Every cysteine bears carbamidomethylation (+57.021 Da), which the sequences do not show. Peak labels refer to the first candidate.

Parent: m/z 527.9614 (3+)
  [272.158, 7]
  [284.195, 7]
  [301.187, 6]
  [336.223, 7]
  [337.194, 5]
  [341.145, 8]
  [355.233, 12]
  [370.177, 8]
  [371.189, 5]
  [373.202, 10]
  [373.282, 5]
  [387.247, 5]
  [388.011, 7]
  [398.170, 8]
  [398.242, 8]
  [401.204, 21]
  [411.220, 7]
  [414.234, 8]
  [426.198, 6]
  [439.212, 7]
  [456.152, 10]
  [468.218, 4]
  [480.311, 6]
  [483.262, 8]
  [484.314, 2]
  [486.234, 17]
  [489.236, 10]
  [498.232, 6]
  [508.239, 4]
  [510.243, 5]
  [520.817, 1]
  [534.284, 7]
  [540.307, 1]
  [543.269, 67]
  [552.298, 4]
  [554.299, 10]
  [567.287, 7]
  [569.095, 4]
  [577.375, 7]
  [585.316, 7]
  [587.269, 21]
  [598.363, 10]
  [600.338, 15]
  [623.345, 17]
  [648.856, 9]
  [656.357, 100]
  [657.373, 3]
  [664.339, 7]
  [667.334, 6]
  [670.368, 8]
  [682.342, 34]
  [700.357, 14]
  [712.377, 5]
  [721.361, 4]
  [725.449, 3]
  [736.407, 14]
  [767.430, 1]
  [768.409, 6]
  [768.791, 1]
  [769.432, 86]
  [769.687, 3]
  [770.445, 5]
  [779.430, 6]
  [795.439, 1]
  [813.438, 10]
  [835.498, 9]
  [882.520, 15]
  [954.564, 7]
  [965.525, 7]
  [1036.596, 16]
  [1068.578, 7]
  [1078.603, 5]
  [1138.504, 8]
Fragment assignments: 543.27: y5, 656.36: y6 +L, 769.43: y7 +I, 882.52: y8 +I, 1068.58: y10 +DA, 648.86: y12++ +DI, 401.20: b4, 700.36: b7 +IDA, 813.44: b8 +I, 682.34: b7-H2O, 795.44: b8-H2O, 1078.60: b11-H2O, 284.20: internal ILG, 439.21: internal LGMH
Proposed peptide: ITADIDAIILGMHAK (99%)
Chemical formula: C70H120N18O21S
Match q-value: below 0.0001
From protein: UDP-N-acetylmuramate: L-alanyl-gamma-D-glutamyl-meso-diaminopimelate ligase (SAMN05444388_103405, A0A1M5LBA5)
Protein positions: 59-73
Species: Flavobacterium johnsoniae
Order not shown by the fragments: I1-A3, D6-A7, G11-K15

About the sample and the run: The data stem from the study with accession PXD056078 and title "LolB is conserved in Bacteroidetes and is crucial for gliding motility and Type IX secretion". Origin (species): Flavobacterium johnsoniae. enzyme=trypsin. MS used: timsTOF Pro.